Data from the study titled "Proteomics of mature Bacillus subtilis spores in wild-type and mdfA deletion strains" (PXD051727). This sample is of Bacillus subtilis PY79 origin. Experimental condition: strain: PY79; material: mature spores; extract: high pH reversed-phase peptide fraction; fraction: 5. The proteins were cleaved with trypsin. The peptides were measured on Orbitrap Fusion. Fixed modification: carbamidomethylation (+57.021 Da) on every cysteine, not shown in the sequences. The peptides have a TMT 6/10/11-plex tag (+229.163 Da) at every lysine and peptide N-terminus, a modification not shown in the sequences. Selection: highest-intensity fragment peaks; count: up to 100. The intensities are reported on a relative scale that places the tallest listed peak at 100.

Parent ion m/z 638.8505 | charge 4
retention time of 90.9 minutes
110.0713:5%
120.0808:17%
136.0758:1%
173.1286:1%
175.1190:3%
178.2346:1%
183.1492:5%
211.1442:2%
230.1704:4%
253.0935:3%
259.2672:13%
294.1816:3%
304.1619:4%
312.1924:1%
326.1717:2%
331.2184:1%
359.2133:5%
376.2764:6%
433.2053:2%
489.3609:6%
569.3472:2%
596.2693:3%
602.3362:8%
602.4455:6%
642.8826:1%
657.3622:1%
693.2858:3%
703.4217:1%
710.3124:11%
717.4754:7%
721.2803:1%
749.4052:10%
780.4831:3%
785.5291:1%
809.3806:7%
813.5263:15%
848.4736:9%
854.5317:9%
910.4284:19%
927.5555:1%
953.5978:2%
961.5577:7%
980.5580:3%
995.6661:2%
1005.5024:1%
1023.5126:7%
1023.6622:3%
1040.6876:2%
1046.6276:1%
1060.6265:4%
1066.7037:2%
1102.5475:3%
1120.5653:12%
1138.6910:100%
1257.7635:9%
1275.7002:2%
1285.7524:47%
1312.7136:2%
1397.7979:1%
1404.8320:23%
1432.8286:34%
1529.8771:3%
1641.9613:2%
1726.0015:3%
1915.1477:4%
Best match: EPKPLDFFPLTVNYEER (almost certain)
Calculated mass: 2551.3728 Da | Matched intensity: 75% | Cleavages seen: 14 of 16 | From protein: Polyribonucleotide nucleotidyltransferase (pnp, P50849) | Protein positions: 50-66 | Neutral mass: 2551.373 Da | Residues the ladder does not order: P2-K3, P4-L5
Peak identities: 120.08 [immonium F], 136.08 [immonium Y], 175.12 [y1], 183.15 [internal PL-28], 211.14 [internal PL], 230.17 [intact tag], 294.18 [internal PLT-18], 304.16 [y2], 312.19 [internal PLT], 326.17 [internal PLD], 331.22 [a1], 359.21 [b1], 433.21 [y3], 596.27 [y4], 693.29 [y5-17], 710.31 [y5], 780.48 [internal PKPLD], 785.53 [a3], 809.38 [y6], 813.53 [b3], 910.43 [y7], 927.56 [internal PKPLDF], 995.67 [a5], 1005.50 [y8-18], 1023.51 [y8], 1023.66 [b5], 1102.55 [y9-18], 1120.57 [y9], 1138.69 [b6], 1257.76 [a7], 1285.75 [b7], 1404.83 [a8], 1432.83 [b8], 1529.88 [b9], 1726.00 [b11-18]